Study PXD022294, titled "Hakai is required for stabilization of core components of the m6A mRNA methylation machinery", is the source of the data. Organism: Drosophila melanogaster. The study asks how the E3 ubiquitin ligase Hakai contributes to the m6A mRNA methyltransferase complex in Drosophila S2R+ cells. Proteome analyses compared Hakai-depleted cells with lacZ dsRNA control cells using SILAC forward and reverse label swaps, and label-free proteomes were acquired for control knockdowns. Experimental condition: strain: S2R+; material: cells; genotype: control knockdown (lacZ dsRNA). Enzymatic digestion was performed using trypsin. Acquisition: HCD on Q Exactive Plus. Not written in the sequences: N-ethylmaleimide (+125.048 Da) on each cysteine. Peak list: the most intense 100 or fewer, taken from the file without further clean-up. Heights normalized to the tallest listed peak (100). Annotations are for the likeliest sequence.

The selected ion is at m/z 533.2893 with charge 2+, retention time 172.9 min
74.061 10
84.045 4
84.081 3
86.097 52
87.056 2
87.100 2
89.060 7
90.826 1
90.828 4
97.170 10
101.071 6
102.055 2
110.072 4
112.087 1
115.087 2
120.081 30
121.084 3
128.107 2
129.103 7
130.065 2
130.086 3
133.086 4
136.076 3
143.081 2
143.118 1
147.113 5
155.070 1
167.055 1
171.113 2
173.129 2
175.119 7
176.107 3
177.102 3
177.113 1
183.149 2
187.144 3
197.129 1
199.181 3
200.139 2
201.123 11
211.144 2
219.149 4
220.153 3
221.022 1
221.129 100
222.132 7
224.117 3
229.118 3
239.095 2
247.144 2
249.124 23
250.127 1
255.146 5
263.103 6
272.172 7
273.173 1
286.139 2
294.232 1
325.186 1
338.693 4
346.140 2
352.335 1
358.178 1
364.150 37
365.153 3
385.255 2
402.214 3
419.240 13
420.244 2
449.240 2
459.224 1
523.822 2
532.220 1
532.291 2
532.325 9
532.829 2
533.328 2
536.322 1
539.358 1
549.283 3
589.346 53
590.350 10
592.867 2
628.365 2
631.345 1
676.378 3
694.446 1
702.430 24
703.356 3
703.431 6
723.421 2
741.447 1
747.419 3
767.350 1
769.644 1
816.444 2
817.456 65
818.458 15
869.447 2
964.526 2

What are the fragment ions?
y1 +R = 175.119, y2 +P = 272.172, y3 +F = 419.240, y5 +GI = 589.346, y6 +I = 702.430, y7 +D = 817.456, y8 +F = 964.526, b2 +TF = 249.124, b3 +D = 364.150, y2-NH3 = 255.146, y3-NH3 = 402.214, b3-H2O = 346.140, b4-H2O = 459.224, a1 = 74.061, a2 = 221.129, int(IG-CO) = 143.118, int(IG) = 171.113, int(DI-CO) = 201.123, int(DI) = 229.118, int(FD) = 263.103, int(DIG) = 286.139, immonium L/I = 86.097, immonium R-NH3 = 112.087, immonium F = 120.081, immonium L/I 13C = 87.100, immonium F 13C = 121.084, a2 13C = 222.132, b2 13C = 250.127, y2 13C = 273.173, b3 13C = 365.153, y3 13C = 420.244, y5 13C = 590.350, y6 13C = 703.431, y7 13C = 818.458

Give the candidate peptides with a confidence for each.
#1 TFDIGIFPR | 99%

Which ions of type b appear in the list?
b2 and b3.

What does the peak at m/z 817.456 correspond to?
m/z 817.456 = y7; the last 7 residues (DIGIFPR), charge 1+.